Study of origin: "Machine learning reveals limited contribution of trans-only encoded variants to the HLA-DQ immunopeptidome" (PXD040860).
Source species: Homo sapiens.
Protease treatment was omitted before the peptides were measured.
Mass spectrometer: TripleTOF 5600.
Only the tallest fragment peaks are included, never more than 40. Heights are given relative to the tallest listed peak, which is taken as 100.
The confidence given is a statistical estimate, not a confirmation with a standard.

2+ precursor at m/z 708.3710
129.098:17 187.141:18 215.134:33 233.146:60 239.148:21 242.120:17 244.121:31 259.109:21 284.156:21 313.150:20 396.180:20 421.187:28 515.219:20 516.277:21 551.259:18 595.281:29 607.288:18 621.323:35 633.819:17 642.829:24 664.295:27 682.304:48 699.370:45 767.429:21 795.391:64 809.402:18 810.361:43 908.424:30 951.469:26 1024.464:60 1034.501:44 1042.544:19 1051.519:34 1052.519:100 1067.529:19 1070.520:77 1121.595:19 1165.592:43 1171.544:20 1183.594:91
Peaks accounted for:
- 215.134: y2-H2O
- 233.146: y2
- 244.121: b2
- 313.150: b3-H2O
- 595.281: b5
- 621.323: y6
- 633.819: b12-H2O++
- 642.829: b12++
- 664.295: b6-H2O
- 682.304: b6
- 699.370: prec-H2O++
- 795.391: b7
- 951.469: b9-H2O
- 1052.519: b10-H2O
- 1067.529: y10-H2O
- 1070.520: b10
- 1165.592: b11-H2O
- 1183.594: b11
Rank 1: KDSTYSLSSTLTL
Confidence: 99%
PTMs: none | Precursor error: +5.9 ppm | Matched intensity: 59% | Bonds covered: 7 of 12 | Precursor neutral mass: 1414.727 Da | Order taken from the database: K1-D2, S3-Y5, S8-T10